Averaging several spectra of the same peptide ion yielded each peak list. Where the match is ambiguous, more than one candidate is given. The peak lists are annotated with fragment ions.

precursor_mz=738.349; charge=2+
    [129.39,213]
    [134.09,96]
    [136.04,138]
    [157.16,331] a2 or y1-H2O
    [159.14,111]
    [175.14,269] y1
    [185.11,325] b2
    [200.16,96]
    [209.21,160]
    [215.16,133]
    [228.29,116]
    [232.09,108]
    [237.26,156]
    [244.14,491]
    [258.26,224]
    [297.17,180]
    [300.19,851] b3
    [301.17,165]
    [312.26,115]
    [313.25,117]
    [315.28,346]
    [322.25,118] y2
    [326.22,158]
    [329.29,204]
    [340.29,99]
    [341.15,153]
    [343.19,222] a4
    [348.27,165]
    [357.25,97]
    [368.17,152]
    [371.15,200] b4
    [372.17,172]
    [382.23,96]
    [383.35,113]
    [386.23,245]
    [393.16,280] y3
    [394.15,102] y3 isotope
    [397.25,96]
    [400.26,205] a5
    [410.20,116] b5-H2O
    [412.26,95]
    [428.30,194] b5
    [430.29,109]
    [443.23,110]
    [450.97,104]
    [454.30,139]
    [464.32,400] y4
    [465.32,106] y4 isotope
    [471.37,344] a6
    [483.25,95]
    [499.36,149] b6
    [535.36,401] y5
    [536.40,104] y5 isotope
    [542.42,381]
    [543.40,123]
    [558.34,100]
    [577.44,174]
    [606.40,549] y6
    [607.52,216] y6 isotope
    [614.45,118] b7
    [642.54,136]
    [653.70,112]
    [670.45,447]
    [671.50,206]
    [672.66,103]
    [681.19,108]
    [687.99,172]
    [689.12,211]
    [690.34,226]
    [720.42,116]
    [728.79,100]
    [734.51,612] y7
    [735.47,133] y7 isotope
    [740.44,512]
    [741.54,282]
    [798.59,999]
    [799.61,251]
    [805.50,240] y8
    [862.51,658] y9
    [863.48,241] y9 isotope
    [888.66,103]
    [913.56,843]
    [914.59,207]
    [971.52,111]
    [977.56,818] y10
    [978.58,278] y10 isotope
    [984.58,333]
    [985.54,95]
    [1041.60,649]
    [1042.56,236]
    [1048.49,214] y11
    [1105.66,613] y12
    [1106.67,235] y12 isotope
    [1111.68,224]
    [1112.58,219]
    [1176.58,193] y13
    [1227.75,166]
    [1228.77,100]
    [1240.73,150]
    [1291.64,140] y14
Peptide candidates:
1) LADAGADGAQAAAAM[+15.9949]R: firm, 99%
Molecular formula: C58H98N20O23S
Intensity explained: 42%

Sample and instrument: The sample under study is from Zea mays. Fragmentation mode: HCD. Fragment m/z values are accurate only to about 0.5.